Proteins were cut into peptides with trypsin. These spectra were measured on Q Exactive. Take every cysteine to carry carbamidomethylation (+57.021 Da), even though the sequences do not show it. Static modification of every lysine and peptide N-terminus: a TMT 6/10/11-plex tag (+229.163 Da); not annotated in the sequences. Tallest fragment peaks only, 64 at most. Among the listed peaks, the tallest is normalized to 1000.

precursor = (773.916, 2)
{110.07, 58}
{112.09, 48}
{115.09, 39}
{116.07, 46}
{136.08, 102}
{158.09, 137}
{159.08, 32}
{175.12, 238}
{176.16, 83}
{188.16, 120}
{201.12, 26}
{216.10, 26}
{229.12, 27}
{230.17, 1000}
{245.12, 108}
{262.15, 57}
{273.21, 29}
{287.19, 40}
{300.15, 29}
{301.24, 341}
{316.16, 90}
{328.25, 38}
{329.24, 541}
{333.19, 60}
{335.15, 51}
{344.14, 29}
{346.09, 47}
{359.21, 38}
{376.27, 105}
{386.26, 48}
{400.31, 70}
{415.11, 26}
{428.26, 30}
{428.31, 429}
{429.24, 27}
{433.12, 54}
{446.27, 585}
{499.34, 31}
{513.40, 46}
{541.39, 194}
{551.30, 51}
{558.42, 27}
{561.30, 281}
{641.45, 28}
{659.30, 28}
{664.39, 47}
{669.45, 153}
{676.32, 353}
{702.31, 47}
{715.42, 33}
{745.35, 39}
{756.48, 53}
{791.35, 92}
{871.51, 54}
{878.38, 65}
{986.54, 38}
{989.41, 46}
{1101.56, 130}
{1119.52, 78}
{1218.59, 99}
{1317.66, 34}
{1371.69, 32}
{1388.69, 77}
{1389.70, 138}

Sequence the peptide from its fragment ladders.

From precursor m/z 773.916 and charge 2+, the neutral mass comes to 1545.817 Da.

y ions read from the C-terminal end; the starting point is water plus a proton (19.018):
y1 175.12: +156.10 = R
y2 262.15: +87.03 = S
y3 333.19: +71.04 = A
y4 446.27: +113.08 = L/I
y5 561.30: +115.03 = D
y6 676.32: +115.02 = D
y7 791.35: +115.03 = possibly D
y8 878.38: +87.03 = S
y10 1119.52: +241.14 = a gap (could be L/I + Q, in either order)
y11 1218.59: +99.07 = V
From the final y ion to the full peptide (MH+): 328.23 = V with the terminal +229.16

b series, reading in from the N-terminus, initial value a proton (1.007):
b1 329.24: +328.23 = V with the terminal +229.16
b2 428.31: +99.07 = V
b3 541.39: +113.08 = L/I
b4 669.45: +128.06 = Q
b5 756.48: +87.03 = S
b6 871.51: +115.03 = possibly D
b7 986.54: +115.03 = D
b8 1101.56: +115.02 = D

Partial sequence: VVLQS(115.03 Da)DDLASR. Any L could be I.

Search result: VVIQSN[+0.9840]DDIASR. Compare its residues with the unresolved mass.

N[+0.9840] accounts for the 115.03 gap (calc. 115.027).
The peptide's calculated mass is 1545.820 Da.

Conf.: high, 99%
Peak assignments: 112.09: imm R-NH3, 158.09: y1-NH3, 159.08: internal AS, 175.12: y1, 201.12: internal DI-CO, 216.10: internal QS, 229.12: internal DI, 230.17: intact tag, 245.12: y2-NH3, 262.15: y2, 300.15: internal DIA, 301.24: a1, 316.16: y3-NH3, 329.24: b1, 333.19: y3, 344.14: internal DDI, 346.09: internal N[+0.9840]DD, 400.31: a2, 428.26: y4-H2O, 428.31: b2, 429.24: y4-NH3, 433.12: internal SN[+0.9840]DD, 446.27: y4, 513.40: a3, 541.39: b3, 561.30: y5, 641.45: a4, 659.30: y6-NH3, 669.45: b4, 676.32: y6, 756.48: b5, 791.35: y7, 871.51: b6, 878.38: y8, 986.54: b7, 989.41: y9-NH3, 1101.56: b8, 1119.52: y10, 1218.59: y11